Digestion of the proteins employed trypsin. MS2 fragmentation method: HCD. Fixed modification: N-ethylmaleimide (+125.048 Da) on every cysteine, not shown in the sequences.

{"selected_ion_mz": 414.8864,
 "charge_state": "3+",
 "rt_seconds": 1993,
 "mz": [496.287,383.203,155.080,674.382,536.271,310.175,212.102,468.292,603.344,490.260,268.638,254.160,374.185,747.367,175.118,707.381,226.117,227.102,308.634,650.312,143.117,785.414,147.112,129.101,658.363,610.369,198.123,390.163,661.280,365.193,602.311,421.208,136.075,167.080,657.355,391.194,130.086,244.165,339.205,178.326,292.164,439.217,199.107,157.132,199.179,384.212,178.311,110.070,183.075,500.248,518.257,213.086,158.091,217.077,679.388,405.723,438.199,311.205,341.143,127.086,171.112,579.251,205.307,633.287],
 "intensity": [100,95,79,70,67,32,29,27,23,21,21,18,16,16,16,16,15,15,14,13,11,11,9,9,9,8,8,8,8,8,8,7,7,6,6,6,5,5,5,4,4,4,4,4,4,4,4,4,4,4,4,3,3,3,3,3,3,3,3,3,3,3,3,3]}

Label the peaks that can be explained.
129.101 y1-H2O
130.086 y1-NH3
136.075 Imm-Y
147.112 y1
199.107 internal PE-CO
212.102 internal PN
227.102 internal PE
254.160 b2
268.638 y4^2+
292.164 y2-H2O
310.175 y2
341.143 internal NPE
365.193 b3-H2O
374.185 y6^2+
383.203 b3
390.163 internal PEY
421.208 y3-H2O
438.199 internal PNPE
439.217 y3
468.292 a4
496.287 b4
518.257 y4-H2O
536.271 y4
633.287 y5-NH3
650.312 y5
679.388 a6
707.381 b6
747.367 y6

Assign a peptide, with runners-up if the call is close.
  RPEIPNPEYK (confidence 99%)